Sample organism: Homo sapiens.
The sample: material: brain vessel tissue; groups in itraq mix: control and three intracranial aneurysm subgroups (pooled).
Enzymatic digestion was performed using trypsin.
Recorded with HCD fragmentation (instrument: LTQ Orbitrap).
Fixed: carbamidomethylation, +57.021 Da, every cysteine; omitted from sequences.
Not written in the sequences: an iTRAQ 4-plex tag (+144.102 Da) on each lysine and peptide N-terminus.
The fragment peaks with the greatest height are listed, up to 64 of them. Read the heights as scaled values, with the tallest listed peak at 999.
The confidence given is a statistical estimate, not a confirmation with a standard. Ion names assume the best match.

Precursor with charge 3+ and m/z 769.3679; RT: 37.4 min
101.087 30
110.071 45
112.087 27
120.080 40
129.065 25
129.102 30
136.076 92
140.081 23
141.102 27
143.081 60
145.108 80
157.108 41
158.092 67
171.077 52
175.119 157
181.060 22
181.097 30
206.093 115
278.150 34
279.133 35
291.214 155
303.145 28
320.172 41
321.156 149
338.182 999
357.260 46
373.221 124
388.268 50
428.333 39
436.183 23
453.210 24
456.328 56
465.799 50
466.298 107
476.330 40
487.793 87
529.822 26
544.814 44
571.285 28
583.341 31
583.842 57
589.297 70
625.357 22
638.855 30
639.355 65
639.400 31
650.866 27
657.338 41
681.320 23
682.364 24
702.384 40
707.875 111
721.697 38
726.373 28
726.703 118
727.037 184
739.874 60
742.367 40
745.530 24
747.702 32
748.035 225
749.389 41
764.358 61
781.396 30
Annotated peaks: imm. R-NH3 (112.087), imm. Y (136.076), intact tag (145.108), y(1)-H2O (157.108), y(1)-NH3 (158.092), y(1) (175.119), y(2)-H2O (320.172), y(2)-NH3 (321.156), y(2) (338.182), b(2) (373.221), y(3)-NH3 (436.183), y(3) (453.210), b(6)^2 (487.793), b(7)^2 (544.814), b(4)-H2O (571.285), b(4) (589.297), y(5) (681.320), b(9)^2 (682.364), b(5) (702.384), b(10)^2 (739.874), precursor-CH4SO^3 (748.035), y(6)-CH4SO (764.358)
Peptide: LDSELKNM[+15.9949]QDM[+15.9949]VEDYR
Assignment confidence: 99%
PTMs: oxidation on M8 and oxidation on M11
Elemental formula: C90[13C]6H156N24[15N]2O35S2
Theoretical neutral mass: 2305.0810 Da
Precursor mass error: +0.4 ppm
Matched intensity: 54%
Backbone bonds with an ion: 11 of 15
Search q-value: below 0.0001
From protein: Keratin, type II cytoskeletal 1 (KRT1, P04264)
Residues: 252-267
Precursor neutral mass: 2305.082 Da